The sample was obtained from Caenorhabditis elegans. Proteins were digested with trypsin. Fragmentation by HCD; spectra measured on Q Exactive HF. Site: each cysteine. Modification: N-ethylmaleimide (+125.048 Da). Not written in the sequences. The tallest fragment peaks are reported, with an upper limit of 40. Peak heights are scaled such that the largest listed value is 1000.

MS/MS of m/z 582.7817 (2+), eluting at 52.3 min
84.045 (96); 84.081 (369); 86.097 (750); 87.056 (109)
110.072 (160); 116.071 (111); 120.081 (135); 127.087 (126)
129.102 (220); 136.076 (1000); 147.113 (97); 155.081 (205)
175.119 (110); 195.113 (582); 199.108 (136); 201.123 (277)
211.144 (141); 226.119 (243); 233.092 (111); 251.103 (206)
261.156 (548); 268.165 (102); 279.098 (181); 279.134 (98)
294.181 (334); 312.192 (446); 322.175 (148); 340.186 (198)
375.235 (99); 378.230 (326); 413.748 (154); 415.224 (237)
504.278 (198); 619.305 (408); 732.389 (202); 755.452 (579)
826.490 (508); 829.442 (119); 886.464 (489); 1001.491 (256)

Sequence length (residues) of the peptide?
10 amino acid residues.

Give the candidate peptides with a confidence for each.
YDGPLDEISR
P(correct): 0.99
Alternative assignments: none in contention

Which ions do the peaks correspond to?
175.119	y1
375.235	y3
504.278	y4
619.305	y5
732.389	y6
829.442	y7
415.224	y7^2
886.464	y8
1001.491	y9
279.098	b2
251.103	a2
268.165	int(GPL)
84.045	E-18 immonium
86.097	L/I immonium
136.076	Y immonium

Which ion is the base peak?
The ion at m/z 136.076 is Y immonium, corresponding to the immonium ion of tyrosine.

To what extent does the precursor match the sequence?
Error in ppm: +2.6 (calculated m/z 582.7802).

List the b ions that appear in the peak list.
b2.

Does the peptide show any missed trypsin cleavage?
None were missed.